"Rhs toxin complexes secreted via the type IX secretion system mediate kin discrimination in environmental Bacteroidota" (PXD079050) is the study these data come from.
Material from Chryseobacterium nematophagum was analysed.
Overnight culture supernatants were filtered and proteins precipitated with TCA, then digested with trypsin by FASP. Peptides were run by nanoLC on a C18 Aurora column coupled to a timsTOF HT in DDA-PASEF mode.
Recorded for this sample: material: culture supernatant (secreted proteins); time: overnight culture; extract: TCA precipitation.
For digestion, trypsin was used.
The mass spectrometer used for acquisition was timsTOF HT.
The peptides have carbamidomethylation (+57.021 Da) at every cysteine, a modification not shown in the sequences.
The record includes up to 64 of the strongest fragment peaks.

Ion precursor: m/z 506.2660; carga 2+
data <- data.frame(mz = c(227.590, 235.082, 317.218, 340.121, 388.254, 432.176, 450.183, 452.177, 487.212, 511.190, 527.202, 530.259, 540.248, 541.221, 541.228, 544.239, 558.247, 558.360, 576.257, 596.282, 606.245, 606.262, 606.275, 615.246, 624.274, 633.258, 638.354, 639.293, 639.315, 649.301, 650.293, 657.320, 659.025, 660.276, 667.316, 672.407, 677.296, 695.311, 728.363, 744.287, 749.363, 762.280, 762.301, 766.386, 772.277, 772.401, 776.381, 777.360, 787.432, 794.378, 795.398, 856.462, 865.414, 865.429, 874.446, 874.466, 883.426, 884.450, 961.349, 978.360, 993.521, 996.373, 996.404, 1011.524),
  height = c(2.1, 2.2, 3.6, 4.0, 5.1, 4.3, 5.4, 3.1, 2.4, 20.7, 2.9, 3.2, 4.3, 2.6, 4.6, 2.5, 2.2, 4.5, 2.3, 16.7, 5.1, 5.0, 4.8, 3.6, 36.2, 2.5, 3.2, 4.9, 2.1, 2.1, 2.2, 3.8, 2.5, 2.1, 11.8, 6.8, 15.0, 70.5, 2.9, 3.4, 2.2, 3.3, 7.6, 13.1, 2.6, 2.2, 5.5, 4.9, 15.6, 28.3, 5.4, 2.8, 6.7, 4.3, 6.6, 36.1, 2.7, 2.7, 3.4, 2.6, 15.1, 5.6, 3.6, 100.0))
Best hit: HSDNGLAVAK (very high, 99%)
Elemental formula: C42H70N14O15
Calculated monoisotopic mass: 1010.5145 Da
Error: +2.9 ppm
Matched intensity: 71%
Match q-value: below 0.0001
Order not fixed by the main ion series: none
Annotated peaks: 1011.524 -> precursor; 695.311 -> b7; 624.274 -> b6; 874.466 -> y9; 794.378 -> b8; 511.190 -> b5; 596.282 -> a6; 787.432 -> y8; 677.296 -> b7-H2O; 766.386 -> a8; 667.316 -> a7; 672.407 -> y7; 865.414 -> b9; 388.254 -> y4; 606.262 -> b6-H2O; 777.360 -> b8-NH3; 558.360 -> y6; 340.121 -> b3; 317.218 -> y3; 856.462 -> y9-H2O